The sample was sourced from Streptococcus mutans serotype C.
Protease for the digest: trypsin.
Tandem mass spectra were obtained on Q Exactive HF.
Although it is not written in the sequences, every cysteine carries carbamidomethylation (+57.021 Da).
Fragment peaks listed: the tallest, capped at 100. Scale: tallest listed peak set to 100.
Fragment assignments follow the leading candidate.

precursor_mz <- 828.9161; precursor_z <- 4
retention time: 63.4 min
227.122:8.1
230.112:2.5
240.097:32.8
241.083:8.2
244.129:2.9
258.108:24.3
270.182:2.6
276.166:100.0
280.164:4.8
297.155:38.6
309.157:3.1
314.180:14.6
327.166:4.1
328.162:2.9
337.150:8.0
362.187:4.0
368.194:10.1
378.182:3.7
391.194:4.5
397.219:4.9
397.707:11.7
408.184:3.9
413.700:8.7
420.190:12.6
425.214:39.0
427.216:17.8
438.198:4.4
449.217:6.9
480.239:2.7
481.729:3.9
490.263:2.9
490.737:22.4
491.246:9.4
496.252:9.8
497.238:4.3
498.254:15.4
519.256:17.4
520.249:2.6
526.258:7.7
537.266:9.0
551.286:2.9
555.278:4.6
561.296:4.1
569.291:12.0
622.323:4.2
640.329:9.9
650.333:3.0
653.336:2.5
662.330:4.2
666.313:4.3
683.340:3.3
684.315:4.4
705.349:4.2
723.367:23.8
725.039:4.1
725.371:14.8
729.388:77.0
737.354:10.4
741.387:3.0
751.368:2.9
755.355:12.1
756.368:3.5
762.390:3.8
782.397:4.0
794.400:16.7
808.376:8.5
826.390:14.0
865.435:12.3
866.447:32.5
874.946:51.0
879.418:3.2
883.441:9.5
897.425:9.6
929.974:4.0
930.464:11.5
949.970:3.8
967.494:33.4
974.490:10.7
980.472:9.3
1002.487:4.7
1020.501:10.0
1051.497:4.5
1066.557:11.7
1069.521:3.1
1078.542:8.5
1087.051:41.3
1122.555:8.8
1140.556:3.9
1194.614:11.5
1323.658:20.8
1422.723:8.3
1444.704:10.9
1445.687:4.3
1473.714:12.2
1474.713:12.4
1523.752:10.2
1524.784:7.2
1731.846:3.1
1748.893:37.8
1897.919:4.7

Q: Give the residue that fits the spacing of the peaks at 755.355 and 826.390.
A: The step is 71.035; alanine (A) has residue mass 71.037 and matches it.

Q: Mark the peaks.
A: 230.112 is a2; 240.097 is b2-H2O; 241.083 is b2-NH3; 244.129 is internal AAT; 258.108 is b2; 276.166 is y2; 297.155 is internal APQ; 327.166 is a3; 328.162 is internal QAQ; 337.150 is b3-H2O; 368.194 is internal AAPQ; 391.194 is y3; 425.214 is y8-NH3^2; 427.216 is internal PTVE; 438.198 is b4-H2O; 490.263 is y4; 498.254 is internal PTVEA; 537.266 is b5-H2O; 551.286 is y15^3; 555.278 is b5; 561.296 is y5; 569.291 is internal PTVEAA; 653.336 is y12-H2O^2; 662.330 is y12^2; 666.313 is b6-H2O; 684.315 is b6; 725.039 is y20^3; 729.388 is y7; 737.354 is b7-H2O; 755.355 is b7; 762.390 is y14^2; 808.376 is b8-H2O; 826.390 is b8; 866.447 is y8; 874.946 is y16^2; 879.418 is b9-H2O; 897.425 is b9; 929.974 is y17-H2O^2; 930.464 is y17-NH3^2; 967.494 is y9; 974.490 is y18^2; 980.472 is b10-H2O; 1051.497 is b11-H2O; 1066.557 is y10; 1069.521 is b11; 1078.542 is y20-NH3^2; 1087.051 is y20^2; 1122.555 is y21^2; 1140.556 is b12; 1194.614 is y11; 1323.658 is y12; 1422.723 is y13; 1523.752 is y14; 1731.846 is y16-NH3; 1748.893 is y16

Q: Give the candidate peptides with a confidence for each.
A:
1) EQPTVEAAATAAPQAQPQTVEQVTHPAAVDTR, probability 0.99